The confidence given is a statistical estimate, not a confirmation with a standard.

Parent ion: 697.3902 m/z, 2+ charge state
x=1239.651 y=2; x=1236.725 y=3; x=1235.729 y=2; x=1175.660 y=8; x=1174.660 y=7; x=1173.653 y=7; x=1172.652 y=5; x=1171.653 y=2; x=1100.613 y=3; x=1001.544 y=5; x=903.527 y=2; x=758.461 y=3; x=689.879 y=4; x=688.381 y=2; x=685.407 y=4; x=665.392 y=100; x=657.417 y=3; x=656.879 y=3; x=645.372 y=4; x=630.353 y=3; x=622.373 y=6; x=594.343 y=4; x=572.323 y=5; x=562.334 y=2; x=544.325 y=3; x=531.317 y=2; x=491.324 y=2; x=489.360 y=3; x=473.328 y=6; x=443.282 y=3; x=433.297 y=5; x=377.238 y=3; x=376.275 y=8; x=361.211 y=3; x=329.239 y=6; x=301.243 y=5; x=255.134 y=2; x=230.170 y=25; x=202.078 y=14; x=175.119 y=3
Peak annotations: cleaved tag (230.17); a1 (301.24); b1 (329.24); y1 (376.28); y2 (433.30); b2 (443.28); a3 (544.33); y3 (562.33); b3 (572.32); y4-CH4SO (645.37); a4 (657.42); precursor-CH4SO^2+ (665.39); b4 (685.41); precursor-H2O^2+ (688.38); y5-CH4SO (758.46); y7-CH4SO (1001.54)
Interpretation: [+229.1629]-VNELM[+15.9949]EGK[+229.1629]
Probability: 0.99
Molecular formula: C54[13C]8H106N12[15N]2O19S
Cleavages seen: 7 of 7
Neutral mass: 1392.766 Da

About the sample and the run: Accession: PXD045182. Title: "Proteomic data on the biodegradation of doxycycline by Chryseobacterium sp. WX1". Sample species: Chryseobacterium sp. P567. Recorded for this sample: strain: WX1; material: cells; time: 24 h; medium: doxycycline degradation medium. Cleaved with trypsin. How were the spectra acquired? On Orbitrap Exploris 480, using HCD.